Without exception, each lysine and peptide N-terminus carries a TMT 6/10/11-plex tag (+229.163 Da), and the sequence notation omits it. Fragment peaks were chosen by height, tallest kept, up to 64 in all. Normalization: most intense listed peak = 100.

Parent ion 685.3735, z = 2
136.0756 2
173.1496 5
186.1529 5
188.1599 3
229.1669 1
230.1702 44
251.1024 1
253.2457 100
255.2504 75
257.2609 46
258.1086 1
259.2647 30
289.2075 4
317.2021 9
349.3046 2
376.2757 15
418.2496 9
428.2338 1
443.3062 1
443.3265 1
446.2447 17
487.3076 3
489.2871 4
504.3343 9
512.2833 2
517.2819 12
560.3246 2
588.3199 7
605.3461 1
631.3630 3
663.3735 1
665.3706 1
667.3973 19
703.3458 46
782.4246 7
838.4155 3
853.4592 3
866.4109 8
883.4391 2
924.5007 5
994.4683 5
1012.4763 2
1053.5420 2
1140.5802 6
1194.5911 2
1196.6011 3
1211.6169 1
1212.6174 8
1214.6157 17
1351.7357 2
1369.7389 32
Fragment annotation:
m/z 136.0756: imm. Y
m/z 230.1702: tag ion
m/z 258.1086: internal AAD
m/z 289.2075: a1
m/z 317.2021: b1
m/z 376.2757: y1
m/z 418.2496: a2
m/z 428.2338: b2-H2O
m/z 446.2447: b2
m/z 487.3076: y2-NH3
m/z 489.2871: a3
m/z 504.3343: y2
m/z 517.2819: b3
m/z 560.3246: a4
m/z 588.3199: b4
m/z 667.3973: y3
m/z 703.3458: b5
m/z 782.4246: y4
m/z 838.4155: a6
m/z 853.4592: y5
m/z 866.4109: b6
m/z 924.5007: y6
m/z 994.4683: b7
m/z 1053.5420: y7
m/z 1369.7389: p
Proposed peptide: SEAADYQK
Est. probability: 0.99
Alternatives: -
Elemental formula: C54[13C]8H98N12[15N]2O20
Bonds covered: 7 of 7
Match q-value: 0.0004
Stretches of unproven order: none

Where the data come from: The sample was prepared from Lathyrus oleraceus subsp. oleraceus. Protein digestion was performed with trypsin. The experiment used Q Exactive as its mass spectrometer.